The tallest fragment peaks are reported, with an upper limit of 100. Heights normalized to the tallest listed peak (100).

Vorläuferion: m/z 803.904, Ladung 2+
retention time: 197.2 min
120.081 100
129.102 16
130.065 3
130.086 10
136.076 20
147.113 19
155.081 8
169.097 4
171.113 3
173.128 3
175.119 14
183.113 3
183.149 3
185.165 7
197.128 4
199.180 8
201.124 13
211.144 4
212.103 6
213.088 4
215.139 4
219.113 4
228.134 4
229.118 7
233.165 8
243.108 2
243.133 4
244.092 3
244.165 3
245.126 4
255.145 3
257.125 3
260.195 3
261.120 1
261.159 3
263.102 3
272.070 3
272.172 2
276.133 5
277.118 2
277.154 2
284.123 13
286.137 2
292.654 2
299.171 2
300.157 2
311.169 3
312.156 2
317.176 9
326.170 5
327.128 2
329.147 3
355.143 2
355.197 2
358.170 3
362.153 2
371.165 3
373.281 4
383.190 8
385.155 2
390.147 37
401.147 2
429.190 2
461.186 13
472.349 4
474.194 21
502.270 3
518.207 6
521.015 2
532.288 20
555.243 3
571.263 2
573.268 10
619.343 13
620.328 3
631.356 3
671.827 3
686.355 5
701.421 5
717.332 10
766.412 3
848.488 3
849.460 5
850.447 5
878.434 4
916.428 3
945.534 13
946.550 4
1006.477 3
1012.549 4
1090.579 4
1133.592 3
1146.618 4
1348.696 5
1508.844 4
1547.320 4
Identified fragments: Imm-F (120.081), y1-H2O (129.102), y1-NH3 (130.086), y1 (147.113), y2 (260.195), internal FAG (276.133), internal NDV (329.147), a3 (362.153), y3 (373.281), b3 (390.147), b4 (461.186), y4 (472.349), internal PFND (474.194), b5 (518.207), internal PFNDV (573.268), internal PFNDVL (686.355), y6 (701.421), y7 (848.488), y8 (945.534), y11 (1146.618)
Proposed peptide: C(pyrocam)VFAGGSPFNDVLLK [favoured, 70%] or something else [outside chance, 30%]

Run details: The sample derives from Schistosoma mansoni. Conditions of this sample: material: male posterior third (back end); time: adult, 45 days after mouse infection; sex: male. Proteins were proteolysed with trypsin.